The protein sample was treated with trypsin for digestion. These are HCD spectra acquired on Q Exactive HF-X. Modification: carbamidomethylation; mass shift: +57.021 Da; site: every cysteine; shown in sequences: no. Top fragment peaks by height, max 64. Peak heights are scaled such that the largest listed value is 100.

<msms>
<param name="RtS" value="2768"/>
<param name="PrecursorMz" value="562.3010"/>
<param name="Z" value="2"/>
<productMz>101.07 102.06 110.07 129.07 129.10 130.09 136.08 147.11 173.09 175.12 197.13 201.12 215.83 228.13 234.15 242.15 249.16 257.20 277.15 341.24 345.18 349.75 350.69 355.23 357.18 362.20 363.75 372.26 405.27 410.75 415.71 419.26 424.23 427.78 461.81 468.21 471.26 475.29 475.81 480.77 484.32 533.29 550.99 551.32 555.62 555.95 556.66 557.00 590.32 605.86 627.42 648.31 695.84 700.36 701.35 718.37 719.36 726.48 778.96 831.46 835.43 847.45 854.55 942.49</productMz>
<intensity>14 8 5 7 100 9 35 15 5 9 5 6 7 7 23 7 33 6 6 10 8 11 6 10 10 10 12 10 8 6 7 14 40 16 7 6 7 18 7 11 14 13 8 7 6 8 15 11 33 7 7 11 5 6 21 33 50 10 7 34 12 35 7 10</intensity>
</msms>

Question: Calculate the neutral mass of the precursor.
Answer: Applying (m/z − 1.00728) × 2 yields 1122.587 Da.

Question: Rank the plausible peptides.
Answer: YLKADNMIR
Match probability: 99%

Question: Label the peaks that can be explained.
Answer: 136.08 immonium Y, 175.12 y1, 249.16 a2, 277.15 b2, 415.71 y7-NH3^2+, 424.23 y7^2+, 480.77 y8^2+, 533.29 y4, 648.31 y5, 701.35 y6-H2O, 719.36 y6, 847.45 y7

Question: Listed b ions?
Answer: b2.

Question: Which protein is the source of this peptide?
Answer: Protein-glutamine gamma-glutamyltransferase E (Tgm3, Q08189), residues 563 to 571.

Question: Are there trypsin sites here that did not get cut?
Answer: The count is 1, after K3.

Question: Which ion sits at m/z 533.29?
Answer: At m/z 533.29: y4, corresponding to the last 4 residues (NMIR), charge 1+.